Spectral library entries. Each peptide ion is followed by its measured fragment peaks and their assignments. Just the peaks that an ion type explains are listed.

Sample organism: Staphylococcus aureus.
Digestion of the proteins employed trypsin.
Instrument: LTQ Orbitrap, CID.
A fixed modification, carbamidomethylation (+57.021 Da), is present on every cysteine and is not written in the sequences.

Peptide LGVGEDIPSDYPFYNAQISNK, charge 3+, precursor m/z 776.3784
261.156 | 4 "y2";
348.188 | 18 "y3";
461.272 | 12 "y4";
469.242 | 7 "y8++";
522.234 | 4 "PFYN internal";
553.263 | 9 "b6-H2O";
582.787 | 13 "y10-NH3++";
589.331 | 19 "y5";
591.302 | 75 "y10++";
660.368 | 18 "y6";
666.346 | 19 "b7-H2O";
672.832 | 7 "y11++";
673.335 | 10 "y11++ isotope";
684.357 | 85 "b7";
707.305 | 5 "PSDYPF internal";
721.331 | 4 "PFYNAQ internal";
757.386 | 8 "y7-NH3";
813.881 | 12 "y14-NH3++";
822.389 | 100 "y14++";
920.451 | 7 "y8-NH3";
937.474 | 31 "y8";
983.469 | 34 "b10";
1084.543 | 12 "y9";
1128.523 | 10 "b11-H2O";
1146.533 | 79 "b11";
1164.573 | 3 "y10-NH3";
1181.596 | 26 "y10";
1390.658 | 16 "b13";
1553.730 | 4 "b14"
Match confidence: 99%

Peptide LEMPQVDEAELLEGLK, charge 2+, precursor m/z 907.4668
374.174 | 2 "b3";
440.214 | 1 "PQVD internal";
446.262 | 3 "y4";
501.279 | 1 "y9++";
559.345 | 4 "y5";
672.429 | 3 "y6";
698.354 | 9 "b6";
712.374 | 3 "y13-NH3++";
720.884 | 100 "y13++";
786.404 | 55 "y14++";
801.474 | 3 "y7";
813.386 | 2 "b7";
872.511 | 4 "y8";
898.453 | 3 "precursor-H2O++";
942.423 | 2 "b8";
1001.552 | 7 "y9";
1013.458 | 2 "b9";
1116.580 | 24 "y10";
1215.649 | 9 "y11";
1255.589 | 4 "b11";
1343.708 | 2 "y12";
1368.678 | 3 "b12";
1369.670 | 3 "b12 isotope";
1440.759 | 31 "y13";
1497.715 | 3 "b13";
1571.802 | 2 "y14";
1572.806 | 3 "y14 isotope";
1667.825 | 2 "b15";
1668.831 | 2 "b15 isotope"
Match confidence: 99%

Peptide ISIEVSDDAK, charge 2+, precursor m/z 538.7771
173.128 | 6 "a2";
200.139 | 2 "y2-H2O";
201.123 | 14 "b2";
215.139 | 1 "IE-CO internal";
218.150 | 11 "y2";
243.134 | 7 "IE internal";
296.197 | 18 "b3-H2O";
314.207 | 3 "b3";
318.093 | 3 "SDD internal";
330.167 | 5 "SIE internal";
333.177 | 11 "y3";
342.203 | 3 "IEV internal";
389.131 | 2 "SDDA internal";
415.256 | 4 "a4";
425.241 | 4 "b4-H2O";
429.235 | 8 "SIEV internal";
429.713 | 2 "y8-H2O++";
438.719 | 52 "y8++";
443.250 | 21 "b4";
448.204 | 12 "y4";
482.235 | 4 "y9++";
517.227 | 4 "y5-H2O";
524.308 | 7 "b5-H2O";
535.236 | 2 "y5";
611.340 | 3 "b6-H2O";
629.353 | 2 "b6";
634.305 | 63 "y6";
744.378 | 4 "b7";
745.339 | 3 "y7-H2O";
763.347 | 86 "y7";
859.404 | 13 "b8";
876.431 | 100 "y8";
912.433 | 2 "b9-H2O";
930.444 | 1 "b9";
945.453 | 3 "y9-H2O";
963.463 | 32 "y9"
Match confidence: 99%